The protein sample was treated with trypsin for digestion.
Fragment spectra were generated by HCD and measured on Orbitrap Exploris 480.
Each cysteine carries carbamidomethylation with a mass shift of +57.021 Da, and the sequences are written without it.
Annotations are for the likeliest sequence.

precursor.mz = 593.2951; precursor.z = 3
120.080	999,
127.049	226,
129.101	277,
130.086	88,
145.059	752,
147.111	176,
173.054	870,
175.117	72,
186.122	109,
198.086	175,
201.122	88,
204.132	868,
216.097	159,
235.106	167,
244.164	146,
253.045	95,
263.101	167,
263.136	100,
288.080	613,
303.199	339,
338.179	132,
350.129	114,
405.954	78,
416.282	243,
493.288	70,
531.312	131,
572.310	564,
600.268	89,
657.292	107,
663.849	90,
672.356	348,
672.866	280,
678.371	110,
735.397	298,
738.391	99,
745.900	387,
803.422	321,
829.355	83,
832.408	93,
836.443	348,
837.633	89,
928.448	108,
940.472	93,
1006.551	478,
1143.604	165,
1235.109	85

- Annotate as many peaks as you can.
  * 147.11 = y(1) +K
* 204.13 = y(2) +G
* 303.20 = y(3) +V
* 416.28 = y(4) +L
* 531.31 = y(5) +D
* 678.37 = y(6) +F
* 735.40 = y(7) +G
* 836.44 = y(8) +T
* 1006.55 = y(10) +GL
* 1143.60 = y(11) +H
* 572.31 = y(11)(2+)
* 672.36 = y(13)(2+) +SL
* 745.90 = y(14)(2+) +F
* 173.05 = b(2) +DG
* 288.08 = b(3) +D
* 129.10 = y(1)-H2O
* 130.09 = y(1)-NH3
* 186.12 = y(2)-H2O
* 663.85 = y(13)-NH3(2+)
* 145.06 = a(2)
* 201.12 = internal SL
* 235.11 = internal FS
* 263.10 = internal DF
* 338.18 = internal SLH
* 350.13 = internal DFS
* 120.08 = immonium F

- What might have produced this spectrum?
  DGDFSLHGLTGFDLVGK [confident, 99%]

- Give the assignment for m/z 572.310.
  It is y(11)(2+) at m/z 572.310: the last 11 residues (HGLTGFDLVGK), charge 2+.

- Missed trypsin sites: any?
  It has none.